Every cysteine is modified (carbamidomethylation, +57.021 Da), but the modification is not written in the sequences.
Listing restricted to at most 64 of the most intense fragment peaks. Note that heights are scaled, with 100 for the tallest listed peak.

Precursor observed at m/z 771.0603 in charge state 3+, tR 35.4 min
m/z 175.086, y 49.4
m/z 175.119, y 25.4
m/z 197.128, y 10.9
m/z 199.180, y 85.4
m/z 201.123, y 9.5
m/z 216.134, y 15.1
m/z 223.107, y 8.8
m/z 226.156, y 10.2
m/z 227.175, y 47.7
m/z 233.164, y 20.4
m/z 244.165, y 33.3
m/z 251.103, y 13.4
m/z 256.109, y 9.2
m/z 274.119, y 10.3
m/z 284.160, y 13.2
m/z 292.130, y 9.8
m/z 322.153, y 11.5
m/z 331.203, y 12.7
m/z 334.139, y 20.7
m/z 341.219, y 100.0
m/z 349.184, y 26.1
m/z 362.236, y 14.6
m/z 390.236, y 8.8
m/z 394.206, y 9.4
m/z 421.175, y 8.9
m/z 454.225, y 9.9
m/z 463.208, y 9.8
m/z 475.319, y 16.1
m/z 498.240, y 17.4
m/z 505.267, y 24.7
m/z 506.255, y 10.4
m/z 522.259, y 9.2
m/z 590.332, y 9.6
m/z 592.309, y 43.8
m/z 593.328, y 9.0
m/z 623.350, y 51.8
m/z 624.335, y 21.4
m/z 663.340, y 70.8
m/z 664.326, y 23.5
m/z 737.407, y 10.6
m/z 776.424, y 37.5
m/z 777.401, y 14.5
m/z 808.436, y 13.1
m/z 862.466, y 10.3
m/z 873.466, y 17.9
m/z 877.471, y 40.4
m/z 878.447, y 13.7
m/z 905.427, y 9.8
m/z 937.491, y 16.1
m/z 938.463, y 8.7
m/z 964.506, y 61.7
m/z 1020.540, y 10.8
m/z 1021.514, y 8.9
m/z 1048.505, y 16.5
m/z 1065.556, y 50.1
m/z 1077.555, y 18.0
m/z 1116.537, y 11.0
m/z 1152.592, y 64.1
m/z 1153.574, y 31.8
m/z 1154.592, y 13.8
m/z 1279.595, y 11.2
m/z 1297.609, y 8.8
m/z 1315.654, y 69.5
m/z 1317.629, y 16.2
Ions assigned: no ion series assigned
Likeliest peptide: none found
Neutral mass: 2310.159 Da

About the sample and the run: The sample derives from Mus musculus. Sample conditions: material: cerebral cortex; genotype: Cre control; sex: male; time: 3 months of age; extract: anti-14-3-3θ immunoprecipitation. Proteins were proteolysed with trypsin. Which instrument and fragmentation? LTQ Orbitrap Velos and HCD.